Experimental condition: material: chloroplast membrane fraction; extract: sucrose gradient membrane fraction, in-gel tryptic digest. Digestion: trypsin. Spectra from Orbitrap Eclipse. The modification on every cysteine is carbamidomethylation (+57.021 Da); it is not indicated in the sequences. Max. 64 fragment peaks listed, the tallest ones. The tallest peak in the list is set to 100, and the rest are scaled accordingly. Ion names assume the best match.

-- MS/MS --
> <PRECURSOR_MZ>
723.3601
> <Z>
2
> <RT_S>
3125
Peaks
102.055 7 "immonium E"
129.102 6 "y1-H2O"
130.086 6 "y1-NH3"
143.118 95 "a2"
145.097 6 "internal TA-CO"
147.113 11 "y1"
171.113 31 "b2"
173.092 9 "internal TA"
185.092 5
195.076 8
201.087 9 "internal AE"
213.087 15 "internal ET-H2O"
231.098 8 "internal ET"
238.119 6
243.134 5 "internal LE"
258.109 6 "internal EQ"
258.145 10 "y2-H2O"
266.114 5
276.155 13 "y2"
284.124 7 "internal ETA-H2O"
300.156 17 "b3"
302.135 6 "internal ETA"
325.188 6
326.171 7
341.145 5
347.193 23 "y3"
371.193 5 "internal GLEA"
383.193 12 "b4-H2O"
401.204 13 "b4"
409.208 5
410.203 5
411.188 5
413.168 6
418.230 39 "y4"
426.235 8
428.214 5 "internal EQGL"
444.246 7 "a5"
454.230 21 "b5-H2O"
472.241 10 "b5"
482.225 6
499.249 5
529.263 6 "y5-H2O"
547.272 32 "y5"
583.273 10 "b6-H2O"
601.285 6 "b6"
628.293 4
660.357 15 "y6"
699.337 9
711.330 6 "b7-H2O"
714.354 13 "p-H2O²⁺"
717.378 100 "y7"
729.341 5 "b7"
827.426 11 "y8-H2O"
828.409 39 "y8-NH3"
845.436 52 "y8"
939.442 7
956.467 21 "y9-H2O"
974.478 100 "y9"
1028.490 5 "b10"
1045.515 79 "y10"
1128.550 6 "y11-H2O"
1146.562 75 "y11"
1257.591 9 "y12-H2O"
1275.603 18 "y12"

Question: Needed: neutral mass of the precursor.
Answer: Using (m/z − 1.00728) × 2, the mass is 1444.706 Da.

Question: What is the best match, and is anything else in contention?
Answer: GLETAEQGLEAAEK (0.99)

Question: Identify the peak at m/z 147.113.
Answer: m/z 147.113 is due to y1, that is, the last residue (K), charge 1+.

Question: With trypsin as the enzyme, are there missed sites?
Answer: Count: 0.